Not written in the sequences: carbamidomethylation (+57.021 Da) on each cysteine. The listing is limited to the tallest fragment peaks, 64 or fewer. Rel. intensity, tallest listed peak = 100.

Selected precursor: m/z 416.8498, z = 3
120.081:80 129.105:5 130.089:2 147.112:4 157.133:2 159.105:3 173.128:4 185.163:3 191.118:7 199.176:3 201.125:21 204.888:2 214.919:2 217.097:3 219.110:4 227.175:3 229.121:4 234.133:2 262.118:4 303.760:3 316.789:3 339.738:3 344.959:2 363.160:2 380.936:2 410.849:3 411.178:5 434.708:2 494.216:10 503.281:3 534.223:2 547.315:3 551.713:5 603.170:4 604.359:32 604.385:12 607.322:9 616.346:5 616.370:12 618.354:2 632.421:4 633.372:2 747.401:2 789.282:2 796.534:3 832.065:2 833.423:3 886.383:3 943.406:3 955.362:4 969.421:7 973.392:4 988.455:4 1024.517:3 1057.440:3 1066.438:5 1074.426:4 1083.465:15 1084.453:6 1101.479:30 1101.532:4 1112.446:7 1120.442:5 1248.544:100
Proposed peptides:
  FNTSDVSAIEK with a calcium ion in place of two protons (+37.947 Da) (unlocalised) [fairly confident, 90%]
Annotated peaks:
120.08  immonium F
130.09  y1-NH3
147.11  y1
262.12  b2
363.16  b3
410.85  parent-H2O³⁺
411.18  parent-NH3³⁺
494.22  y9²⁺
547.32  y5
603.17  b5
789.28  b7
886.38  y8
969.42  y9-H2O
973.39  b9
1083.47  y10-H2O
1084.45  y10-NH3
1101.48  y10
1248.54  parent

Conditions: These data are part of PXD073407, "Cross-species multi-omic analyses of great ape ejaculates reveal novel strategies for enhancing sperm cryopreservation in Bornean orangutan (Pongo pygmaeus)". Organisms in this study: Pan troglodytes and Pongo pygmaeus. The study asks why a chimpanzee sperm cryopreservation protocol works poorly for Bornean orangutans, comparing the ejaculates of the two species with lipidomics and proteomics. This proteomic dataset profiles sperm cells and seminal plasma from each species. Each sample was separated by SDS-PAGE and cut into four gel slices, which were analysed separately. Conditions of this sample: material: sperm cells. Proteins were subjected to digestion with trypsin. Instrument used: Orbitrap Fusion.